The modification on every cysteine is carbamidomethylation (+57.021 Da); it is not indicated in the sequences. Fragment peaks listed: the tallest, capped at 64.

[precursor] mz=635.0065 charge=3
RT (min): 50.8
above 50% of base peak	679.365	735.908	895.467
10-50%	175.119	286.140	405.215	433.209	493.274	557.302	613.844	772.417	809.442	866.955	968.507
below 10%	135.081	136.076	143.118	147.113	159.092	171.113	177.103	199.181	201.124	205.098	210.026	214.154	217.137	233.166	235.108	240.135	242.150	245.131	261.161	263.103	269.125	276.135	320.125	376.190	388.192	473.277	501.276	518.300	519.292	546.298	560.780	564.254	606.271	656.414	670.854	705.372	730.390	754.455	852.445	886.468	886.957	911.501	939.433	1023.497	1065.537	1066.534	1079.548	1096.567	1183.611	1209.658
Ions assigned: {"175.119": "y(1) +R", "772.417": "y(6)", "493.274": "y(8) 2+ +GR", "557.302": "y(9) 2+ +Q", "613.844": "y(10) 2+ +L", "679.365": "y(11) 2+ +M", "735.908": "y(12) 2+ +L", "809.442": "y(13) 2+ +F", "866.955": "y(14) 2+ +D", "895.467": "y(15) 2+ +G", "171.113": "b(2) +LG", "286.140": "b(3) +D", "433.209": "b(4) +F", "546.298": "b(5) +L", "968.507": "y(8)-NH3", "1096.567": "y(9)-NH3", "1209.658": "y(10)-NH3", "670.854": "y(11)-NH3 2+", "886.468": "y(15)-H2O 2+", "886.957": "y(15)-NH3 2+", "143.118": "a(2)", "405.215": "a(4)", "518.300": "a(5)", "214.154": "internal-LQ-CO", "217.137": "internal-LM-CO", "233.166": "internal-FL-CO", "235.108": "internal-DF-CO", "242.150": "internal-LQ", "245.131": "internal-LM", "261.161": "internal-FL", "263.103": "internal-DF", "320.125": "internal-GDF", "376.190": "internal-DFL"}
ID: LGDFLMLQGRPCQVIR (confidence 99%)
Modified residues: only the fixed ones; Molecular formula: C83H139N25O22S2; Monoisotopic mass: 1901.9968 Da; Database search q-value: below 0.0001; Measured neutral mass: 1901.998 Da; Stretches of unproven order: G9-R10, P11-I15

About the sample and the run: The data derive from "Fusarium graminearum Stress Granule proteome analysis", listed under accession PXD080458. The sample was prepared from Fusarium graminearum. Experimental condition: extract: stress granule-enriched fraction. Proteins were cut into peptides with trypsin. MS instrument: Q Exactive.